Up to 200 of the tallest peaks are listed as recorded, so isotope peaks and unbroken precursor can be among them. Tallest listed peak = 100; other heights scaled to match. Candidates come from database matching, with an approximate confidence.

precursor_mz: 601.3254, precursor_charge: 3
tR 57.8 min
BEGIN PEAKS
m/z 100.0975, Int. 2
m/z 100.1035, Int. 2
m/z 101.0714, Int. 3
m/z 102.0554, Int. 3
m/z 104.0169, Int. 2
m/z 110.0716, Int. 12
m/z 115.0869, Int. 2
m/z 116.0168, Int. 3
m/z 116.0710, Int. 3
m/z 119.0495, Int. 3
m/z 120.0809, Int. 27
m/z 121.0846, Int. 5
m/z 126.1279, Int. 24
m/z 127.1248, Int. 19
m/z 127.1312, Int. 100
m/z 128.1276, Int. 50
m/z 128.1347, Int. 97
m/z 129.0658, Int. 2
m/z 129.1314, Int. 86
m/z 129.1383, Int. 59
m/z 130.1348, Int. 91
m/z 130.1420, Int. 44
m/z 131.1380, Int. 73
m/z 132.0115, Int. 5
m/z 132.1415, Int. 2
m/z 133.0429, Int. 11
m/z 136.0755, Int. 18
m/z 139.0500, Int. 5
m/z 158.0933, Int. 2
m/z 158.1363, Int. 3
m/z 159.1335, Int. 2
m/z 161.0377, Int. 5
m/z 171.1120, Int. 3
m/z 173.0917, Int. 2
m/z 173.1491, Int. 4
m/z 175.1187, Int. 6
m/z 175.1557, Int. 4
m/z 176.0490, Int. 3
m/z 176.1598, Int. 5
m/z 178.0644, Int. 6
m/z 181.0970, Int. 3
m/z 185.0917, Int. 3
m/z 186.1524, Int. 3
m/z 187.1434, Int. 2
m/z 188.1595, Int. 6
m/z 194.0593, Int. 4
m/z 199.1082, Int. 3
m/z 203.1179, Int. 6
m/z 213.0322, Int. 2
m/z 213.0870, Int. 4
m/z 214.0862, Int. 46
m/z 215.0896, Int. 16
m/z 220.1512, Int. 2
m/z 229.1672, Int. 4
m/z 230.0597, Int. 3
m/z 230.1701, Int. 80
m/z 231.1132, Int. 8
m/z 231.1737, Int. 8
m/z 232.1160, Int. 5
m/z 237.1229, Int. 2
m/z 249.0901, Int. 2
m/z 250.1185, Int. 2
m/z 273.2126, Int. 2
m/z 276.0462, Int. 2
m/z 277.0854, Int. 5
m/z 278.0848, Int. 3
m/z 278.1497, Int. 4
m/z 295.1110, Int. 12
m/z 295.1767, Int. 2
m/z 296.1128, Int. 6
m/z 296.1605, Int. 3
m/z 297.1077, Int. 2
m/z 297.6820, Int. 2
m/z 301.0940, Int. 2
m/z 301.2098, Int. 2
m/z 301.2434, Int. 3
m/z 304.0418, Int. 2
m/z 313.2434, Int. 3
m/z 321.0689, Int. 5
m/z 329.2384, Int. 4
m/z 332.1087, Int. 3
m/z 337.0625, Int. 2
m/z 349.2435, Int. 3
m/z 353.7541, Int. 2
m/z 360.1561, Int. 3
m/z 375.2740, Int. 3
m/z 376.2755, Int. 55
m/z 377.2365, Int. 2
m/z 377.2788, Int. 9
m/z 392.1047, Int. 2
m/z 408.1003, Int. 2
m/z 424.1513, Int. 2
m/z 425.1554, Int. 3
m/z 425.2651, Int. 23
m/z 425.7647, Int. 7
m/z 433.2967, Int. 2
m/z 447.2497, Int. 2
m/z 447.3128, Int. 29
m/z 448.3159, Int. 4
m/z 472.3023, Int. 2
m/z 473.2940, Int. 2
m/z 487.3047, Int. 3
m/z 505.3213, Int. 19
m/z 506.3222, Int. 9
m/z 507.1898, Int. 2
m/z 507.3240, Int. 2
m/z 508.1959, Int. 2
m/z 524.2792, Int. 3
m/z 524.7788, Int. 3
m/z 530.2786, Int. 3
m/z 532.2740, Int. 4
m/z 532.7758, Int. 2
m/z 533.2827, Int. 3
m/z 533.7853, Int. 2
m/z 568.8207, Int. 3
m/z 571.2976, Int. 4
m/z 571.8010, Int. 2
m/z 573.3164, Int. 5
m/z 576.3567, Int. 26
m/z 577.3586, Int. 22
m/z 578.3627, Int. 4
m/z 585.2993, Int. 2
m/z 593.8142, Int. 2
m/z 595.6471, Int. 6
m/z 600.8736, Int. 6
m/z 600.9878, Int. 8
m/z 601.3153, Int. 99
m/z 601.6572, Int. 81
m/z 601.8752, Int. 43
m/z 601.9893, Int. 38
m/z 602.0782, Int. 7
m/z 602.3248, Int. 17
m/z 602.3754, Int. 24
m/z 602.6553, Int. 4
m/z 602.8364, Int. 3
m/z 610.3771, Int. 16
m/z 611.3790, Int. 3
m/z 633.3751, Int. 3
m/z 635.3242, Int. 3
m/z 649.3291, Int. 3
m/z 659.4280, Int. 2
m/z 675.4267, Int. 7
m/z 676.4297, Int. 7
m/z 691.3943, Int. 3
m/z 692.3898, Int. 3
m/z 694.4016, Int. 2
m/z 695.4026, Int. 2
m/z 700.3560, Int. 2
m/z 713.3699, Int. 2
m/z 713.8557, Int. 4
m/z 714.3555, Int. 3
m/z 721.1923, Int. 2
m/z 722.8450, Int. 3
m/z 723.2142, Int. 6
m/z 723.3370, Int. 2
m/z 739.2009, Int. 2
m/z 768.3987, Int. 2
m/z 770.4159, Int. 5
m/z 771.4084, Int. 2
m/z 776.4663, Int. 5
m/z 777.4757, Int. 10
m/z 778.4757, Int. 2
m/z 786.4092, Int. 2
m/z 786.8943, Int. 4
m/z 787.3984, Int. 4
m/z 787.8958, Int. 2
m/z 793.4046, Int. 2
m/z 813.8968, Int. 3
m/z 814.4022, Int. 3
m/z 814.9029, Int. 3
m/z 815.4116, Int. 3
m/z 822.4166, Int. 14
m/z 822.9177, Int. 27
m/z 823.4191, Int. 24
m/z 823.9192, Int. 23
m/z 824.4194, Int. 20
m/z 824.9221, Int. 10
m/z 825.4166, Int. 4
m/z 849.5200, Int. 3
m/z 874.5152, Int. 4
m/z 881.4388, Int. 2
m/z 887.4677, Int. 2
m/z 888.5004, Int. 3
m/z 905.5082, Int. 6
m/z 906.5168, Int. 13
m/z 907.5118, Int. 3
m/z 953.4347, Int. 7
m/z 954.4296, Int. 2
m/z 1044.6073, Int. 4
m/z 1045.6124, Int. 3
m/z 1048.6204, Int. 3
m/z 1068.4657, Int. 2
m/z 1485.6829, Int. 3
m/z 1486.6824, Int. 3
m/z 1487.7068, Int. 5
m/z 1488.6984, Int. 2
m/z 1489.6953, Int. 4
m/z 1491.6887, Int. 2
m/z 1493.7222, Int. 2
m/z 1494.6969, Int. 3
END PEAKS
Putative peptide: (+229.16)-FK(+229.16)DC(+57.02)C(+57.02)QEK(+229.16) (confidence 0.99)
PTMs: a TMT 6/10/11-plex tag on the N-terminus, a TMT 6/10/11-plex tag on K2, carbamidomethylation on C4, carbamidomethylation on C5 and a TMT 6/10/11-plex tag on K8
Elemental formula: C69[13C]12H131N16[15N]3O22S2
Theoretical neutral mass: 1800.9471 Da
Precursor error: +4.0 ppm
Cleavages seen: 7 of 7
Precursor neutral mass: 1800.954 Da
Order not fixed by the main ion series: none
Peak labels: 127.1312: tag reporter, 128.1347: tag reporter, 130.1348: tag reporter, 129.1314: tag reporter, 230.1701: whole tag, 131.1380: tag reporter, 129.1383: tag reporter, 376.2755: y1, 128.1276: tag reporter, 130.1420: tag reporter, 120.0809: Imm-F, 126.1279: tag reporter, 425.2651: b3^2, 505.3213: y2, 127.1248: tag reporter, 133.0429: Imm-C(cam), 377.2788: y1 iso1, 506.3222: y2 iso1, 231.1737: whole tag iso1, 953.4347: y5, 425.7647: b3^2 iso1, 595.6471: precursor-NH3^3, 121.0846: Imm-F iso1, 713.8557: b7^2, 101.0714: Imm-Q, 487.3047: y2-H2O, 633.3751: y3, 102.0554: Imm-E, 714.3555: b7^2 iso1, 849.5200: b3, 349.2435: a1, 649.3291: b6^2, 377.2365: b1, 793.4046: y4, 507.3240: y2 iso2, 1068.4657: y6, 132.1415: tag reporter iso1, 954.4296: y5 iso1, 585.2993: b5^2, 713.3699: y7^2

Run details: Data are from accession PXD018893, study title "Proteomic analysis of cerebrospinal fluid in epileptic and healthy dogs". The material is from Canis lupus familiaris. Cerebrospinal fluid proteomes of healthy dogs, dogs with idiopathic epilepsy with or without antiepileptic medication, and dogs with seizures due to structural brain abnormalities were compared. Individual samples were TMT-labelled and multiplexed with a pooled internal standard. Protein digestion was performed with trypsin. Spectra from Q Exactive Plus.